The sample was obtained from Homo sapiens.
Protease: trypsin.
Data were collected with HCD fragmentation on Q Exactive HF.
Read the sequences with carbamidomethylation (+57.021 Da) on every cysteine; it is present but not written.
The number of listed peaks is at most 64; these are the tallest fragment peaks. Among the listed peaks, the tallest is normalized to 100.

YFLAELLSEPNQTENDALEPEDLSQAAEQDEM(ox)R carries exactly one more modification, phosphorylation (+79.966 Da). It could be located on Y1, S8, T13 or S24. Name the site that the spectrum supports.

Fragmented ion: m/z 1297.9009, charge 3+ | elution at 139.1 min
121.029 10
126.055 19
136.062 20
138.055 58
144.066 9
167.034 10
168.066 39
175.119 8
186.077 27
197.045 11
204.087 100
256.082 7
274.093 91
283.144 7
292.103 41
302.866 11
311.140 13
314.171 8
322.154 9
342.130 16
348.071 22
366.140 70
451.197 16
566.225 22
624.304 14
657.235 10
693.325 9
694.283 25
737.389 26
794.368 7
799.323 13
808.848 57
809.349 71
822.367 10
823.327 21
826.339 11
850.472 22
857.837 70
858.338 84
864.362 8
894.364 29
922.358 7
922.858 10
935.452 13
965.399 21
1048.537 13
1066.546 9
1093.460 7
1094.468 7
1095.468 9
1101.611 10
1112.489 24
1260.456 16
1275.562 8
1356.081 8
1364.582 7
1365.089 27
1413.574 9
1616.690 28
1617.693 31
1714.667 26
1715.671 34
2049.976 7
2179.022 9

YFLAELLSEPNQTENDALEPEDLS(ph)QAAEQDEM(ox)R, modified at S24. When tested against y14^2 at 857.837, y10 at 1260.456 and y14 at 1714.667, the placement at S24 holds and the placement at T13 does not. S24 accounts for y14^2 at 857.837, y10 at 1260.456 and y14 at 1714.667, which S8 cannot do. The assignment to S24 agrees with b6 at 737.389, y14^2 at 857.837 and y14 at 1714.667, while the assignment to Y1 does not.

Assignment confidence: 99%
Ions assigned:
m/z 175.12: y1
m/z 283.14: a2
m/z 311.14: b2
m/z 314.17: internal LAE
m/z 322.15: y2
m/z 342.13: internal PED
m/z 451.20: y3
m/z 566.23: y4
m/z 624.30: b5
m/z 694.28: y5
m/z 737.39: b6
m/z 808.85: y14-H3PO4^2
m/z 809.35: y14-H3PO4^2 iso1
m/z 823.33: y6
m/z 850.47: b7
m/z 857.84: y14^2
m/z 858.34: y14^2 iso1
m/z 894.36: y7
m/z 922.36: y15^2
m/z 922.86: y15^2 iso1
m/z 965.40: y8
m/z 1048.54: b9-H2O
m/z 1066.55: b9
m/z 1093.46: y9
m/z 1094.47: y9 iso1
m/z 1095.47: y9 iso2
m/z 1260.46: y10
m/z 1275.56: y11-H3PO4
m/z 1364.58: y24-H3PO4^2
m/z 1413.57: y24^2
m/z 1616.69: y14-H3PO4
m/z 1617.69: y14-H3PO4 iso1
m/z 1714.67: y14
m/z 1715.67: y14 iso1